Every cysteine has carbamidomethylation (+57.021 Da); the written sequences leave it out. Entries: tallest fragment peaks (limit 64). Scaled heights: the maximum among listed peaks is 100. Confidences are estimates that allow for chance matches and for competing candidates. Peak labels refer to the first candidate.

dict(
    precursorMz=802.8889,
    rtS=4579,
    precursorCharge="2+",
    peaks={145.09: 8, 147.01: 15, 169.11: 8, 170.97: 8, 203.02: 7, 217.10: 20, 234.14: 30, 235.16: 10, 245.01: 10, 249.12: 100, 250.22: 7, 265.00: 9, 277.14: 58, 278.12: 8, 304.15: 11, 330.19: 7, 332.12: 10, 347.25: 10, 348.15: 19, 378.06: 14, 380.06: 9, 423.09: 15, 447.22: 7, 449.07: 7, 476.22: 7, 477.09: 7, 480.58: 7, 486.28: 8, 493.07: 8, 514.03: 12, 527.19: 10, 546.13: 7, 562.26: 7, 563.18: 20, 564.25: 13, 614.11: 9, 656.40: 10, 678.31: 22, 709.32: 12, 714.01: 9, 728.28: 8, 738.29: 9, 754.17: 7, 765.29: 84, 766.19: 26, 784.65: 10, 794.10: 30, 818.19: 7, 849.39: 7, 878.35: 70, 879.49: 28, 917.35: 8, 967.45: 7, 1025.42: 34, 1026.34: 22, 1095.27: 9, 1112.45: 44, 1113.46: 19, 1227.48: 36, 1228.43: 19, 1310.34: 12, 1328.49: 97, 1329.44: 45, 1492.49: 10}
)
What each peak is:
147.01  y(1) +K
234.14  y(2) +S
347.25  y(3) +L
476.22  y(4) +E
563.18  y(5) +S
678.31  y(6) +D
765.29  y(7) +S
878.35  y(8) +L
1025.42  y(9) +F
1112.45  y(10) +S
1227.48  y(11) +D
614.11  y(11)++
1328.49  y(12) +T
277.14  b(2) +LY
378.06  b(3) +T
493.07  b(4) +D
217.10  y(2)-NH3
330.19  y(3)-NH3
546.13  y(5)-NH3
562.26  b(5)-H2O
709.32  b(6)-H2O
249.12  a(2)
794.10  precursor-H2O++
766.19  y(7) 13C
879.49  y(8) 13C
1026.34  y(9) 13C
1113.46  y(10) 13C
1228.43  y(11) 13C
1329.44  y(12) 13C
Assignment: LYTDSFLSDSELSK, secure, 99%
Modified residues: none
Explained intensity: 74%
Cleavages seen: 12 of 13
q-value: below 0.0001
Species: Filifactor alocis
Stretches of unproven order: L1-Y2

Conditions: Taxon: Filifactor alocis. Sample conditions: material: cells; medium: fastidious anaerobe agar; time: 3 days; extract: tryptic digest (PreOmics iST). The protease here was trypsin. Fragment spectra were generated by HCD and measured on Orbitrap Fusion. The fragment scans are low resolution (about ±0.5 m/z).